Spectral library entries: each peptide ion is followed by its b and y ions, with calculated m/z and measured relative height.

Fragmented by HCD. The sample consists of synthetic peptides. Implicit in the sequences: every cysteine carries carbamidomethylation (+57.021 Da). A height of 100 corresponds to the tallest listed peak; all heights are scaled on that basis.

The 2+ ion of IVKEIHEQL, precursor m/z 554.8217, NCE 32
132.102 Th / 4 y1
213.160 Th / 26 b2
260.160 Th / 7 y2
341.255 Th / 2 b3
360.724 Th / 5 b6(2+)
389.203 Th / 4 y3
425.245 Th / 8 b7(2+)
448.745 Th / 32 y7(2+)
470.297 Th / 11 b4
489.274 Th / 12 b8(2+)
498.280 Th / 25 y8(2+)
526.262 Th / 40 y4
583.381 Th / 4 b5
639.346 Th / 17 y5
720.440 Th / 10 b6
768.389 Th / 27 y6
849.483 Th / 11 b7
896.484 Th / 100 y7
977.541 Th / 2 b8
995.552 Th / 22 y8

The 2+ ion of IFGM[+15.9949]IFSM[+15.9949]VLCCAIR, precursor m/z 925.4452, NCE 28
175.119 Th / 50 y1
261.160 Th / 26 b2
288.203 Th / 15 y2
318.181 Th / 37 b3
465.217 Th / 89 b4
519.271 Th / 43 y4
578.301 Th / 43 b5
679.301 Th / 100 y5
725.369 Th / 9 b6
792.385 Th / 87 y6
795.369 Th / 14 y13(2+)
891.454 Th / 51 y7
1038.489 Th / 30 y8
1058.505 Th / 15 b9
1125.521 Th / 90 y9
1272.590 Th / 95 y10
1385.674 Th / 27 y11

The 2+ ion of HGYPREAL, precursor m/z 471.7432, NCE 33
132.102 Th / 4 y1
195.088 Th / 33 b2
203.139 Th / 2 y2
306.156 Th / 3 b5(2+)
358.151 Th / 11 b3
370.677 Th / 4 b6(2+)
406.196 Th / 5 b7(2+)
488.283 Th / 2 y4
585.336 Th / 32 y5
748.399 Th / 24 y6
805.420 Th / 100 y7

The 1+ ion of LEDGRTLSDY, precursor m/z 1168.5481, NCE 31
243.134 Th / 3 b2
358.161 Th / 3 b3
384.140 Th / 3 y3
415.182 Th / 1 b4
571.283 Th / 17 b5
598.272 Th / 2 y5
672.331 Th / 5 b6
754.373 Th / 2 y6
785.415 Th / 3 b7
811.394 Th / 100 y7
872.447 Th / 4 b8
926.421 Th / 22 y8
987.474 Th / 86 b9

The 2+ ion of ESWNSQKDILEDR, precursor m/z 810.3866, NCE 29
175.119 Th / 79 y1
217.082 Th / 9 b2
290.146 Th / 76 y2
403.161 Th / 12 b3
419.188 Th / 45 y3
517.204 Th / 9 b4
532.273 Th / 64 y4
552.288 Th / 21 y9(2+)
601.296 Th / 3 b10(2+)
604.236 Th / 12 b5
609.310 Th / 70 y10(2+)
645.357 Th / 70 y5
702.349 Th / 100 y11(2+)
732.295 Th / 6 b6
745.865 Th / 67 y12(2+)
760.384 Th / 100 y6
888.479 Th / 70 y7
975.417 Th / 24 b8
1016.537 Th / 39 y8
1088.501 Th / 12 b9
1103.569 Th / 76 y9
1201.585 Th / 12 b10
1217.612 Th / 42 y10
1330.627 Th / 6 b11
1403.691 Th / 6 y11
1445.654 Th / 9 b12

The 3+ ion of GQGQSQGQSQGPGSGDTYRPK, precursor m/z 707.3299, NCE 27
186.087 Th / 35 b2
243.109 Th / 6 b3
244.166 Th / 5 y2
332.692 Th / 3 y5(2+)
371.167 Th / 6 b4
400.267 Th / 3 y3
418.717 Th / 2 y7(2+)
458.199 Th / 3 b5
462.233 Th / 3 y8(2+)
490.743 Th / 1 y9(2+)
539.270 Th / 19 y10(2+)
563.330 Th / 2 y4
567.781 Th / 24 y11(2+)
586.258 Th / 4 b6
631.810 Th / 4 y12(2+)
643.279 Th / 2 b7
664.378 Th / 5 y5
675.326 Th / 16 y13(2+)
739.355 Th / 5 y14(2+)
767.866 Th / 38 y15(2+)
771.338 Th / 2 b8
779.405 Th / 2 y6
831.895 Th / 18 y16(2+)
836.426 Th / 8 y7
858.370 Th / 3 b9
875.411 Th / 63 y17(2+)
923.458 Th / 3 y8
938.912 Th / 1 b19(2+)
939.440 Th / 9 y18(2+)
967.951 Th / 100 y19(2+)
980.480 Th / 3 y9
986.429 Th / 2 b10
987.438 Th / 1 b20(2+)
1043.450 Th / 2 b11
1077.532 Th / 7 y10
1134.554 Th / 6 y11
1349.644 Th / 1 y13

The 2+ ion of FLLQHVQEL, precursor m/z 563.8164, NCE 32
132.102 Th / 33 y1
261.160 Th / 68 b2
374.244 Th / 5 b3
389.203 Th / 9 y3
433.740 Th / 6 y7(2+)
488.271 Th / 3 y4
498.269 Th / 3 b8(2+)
502.302 Th / 4 b4
625.330 Th / 43 y5
639.361 Th / 21 b5
738.430 Th / 34 b6
753.389 Th / 16 y6
866.488 Th / 100 b7
979.557 Th / 19 y8
995.531 Th / 16 b8

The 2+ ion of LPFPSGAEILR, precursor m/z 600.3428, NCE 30
175.119 Th / 3 y1
211.144 Th / 29 b2
358.213 Th / 15 b3
401.287 Th / 2 y3
421.740 Th / 45 y8(2+)
455.265 Th / 1 b4
495.274 Th / 21 y9(2+)
530.330 Th / 1 y4
543.801 Th / 16 y10(2+)
601.367 Th / 1 y5
658.388 Th / 6 y6
745.420 Th / 14 y7
842.473 Th / 100 y8
989.541 Th / 27 y9
1086.594 Th / 4 y10

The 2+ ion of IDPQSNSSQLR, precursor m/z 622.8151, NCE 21
229.118 Th / 2 b2
508.760 Th / 100 y9(2+)
566.273 Th / 5 y10(2+)
704.369 Th / 1 y6
791.401 Th / 4 y7
1016.512 Th / 3 y9

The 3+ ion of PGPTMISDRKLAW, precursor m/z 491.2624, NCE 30
155.081 Th / 43 b2
205.097 Th / 39 y1
276.134 Th / 18 y2
337.211 Th / 9 y5(2+)
353.182 Th / 5 b4
389.218 Th / 1 y3
438.240 Th / 4 y7(2+)
484.222 Th / 12 b5
494.782 Th / 8 y8(2+)
517.313 Th / 3 y4
542.284 Th / 8 b10(2+)
560.303 Th / 17 y9(2+)
597.307 Th / 3 b6
598.826 Th / 10 b11(2+)
610.826 Th / 23 y10(2+)
634.345 Th / 21 b12(2+)
659.353 Th / 58 y11(2+)
673.414 Th / 6 y5
687.864 Th / 100 y12(2+)
788.441 Th / 4 y6
799.365 Th / 1 b8
875.473 Th / 22 y7
988.557 Th / 12 y8
1119.598 Th / 6 y9
1220.646 Th / 5 y10

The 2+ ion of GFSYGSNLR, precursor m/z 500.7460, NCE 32
175.119 Th / 10 y1
205.097 Th / 34 b2
288.203 Th / 3 y2
292.129 Th / 11 b3
355.185 Th / 3 y6(2+)
402.246 Th / 3 y3
489.278 Th / 14 y4
546.299 Th / 100 y5
709.363 Th / 46 y6
796.395 Th / 87 y7